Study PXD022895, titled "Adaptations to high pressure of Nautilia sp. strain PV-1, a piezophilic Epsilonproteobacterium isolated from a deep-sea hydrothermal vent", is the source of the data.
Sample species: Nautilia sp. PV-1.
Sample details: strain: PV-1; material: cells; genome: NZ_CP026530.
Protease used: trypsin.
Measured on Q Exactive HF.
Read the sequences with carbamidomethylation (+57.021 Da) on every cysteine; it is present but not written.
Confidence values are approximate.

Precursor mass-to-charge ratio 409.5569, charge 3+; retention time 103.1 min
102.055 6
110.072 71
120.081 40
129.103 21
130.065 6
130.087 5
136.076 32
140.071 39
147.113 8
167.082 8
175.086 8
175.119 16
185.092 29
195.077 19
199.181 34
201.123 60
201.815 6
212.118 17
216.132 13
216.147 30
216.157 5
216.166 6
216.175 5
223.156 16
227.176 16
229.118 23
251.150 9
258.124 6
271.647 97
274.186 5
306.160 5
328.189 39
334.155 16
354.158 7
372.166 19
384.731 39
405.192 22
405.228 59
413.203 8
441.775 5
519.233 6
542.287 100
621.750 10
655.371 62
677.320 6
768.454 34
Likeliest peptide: ETDIILHMVR (confidence 0.99)
Molecular formula: C53H91N15O16S | Matched intensity: 63% | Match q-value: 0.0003 | Protein match: Ribosome-binding ATPase YchF (ychF, B9L9L4) | Protein positions: 95-104 | Residues whose order the peaks leave open: E1-I4
Peak labels: y1 175.119 | y2 274.186 | y3 405.228 | y4 542.287 | y4²⁺ 271.647 | y5 655.371 | y5²⁺ 328.189 | y6 768.454 | y6²⁺ 384.731 | a1 102.055 | internal II-CO 199.181 | internal DI-CO 201.123 | internal LH-CO 223.156 | internal II 227.176 | internal DI 229.118 | internal LH 251.150 | imm. H 110.072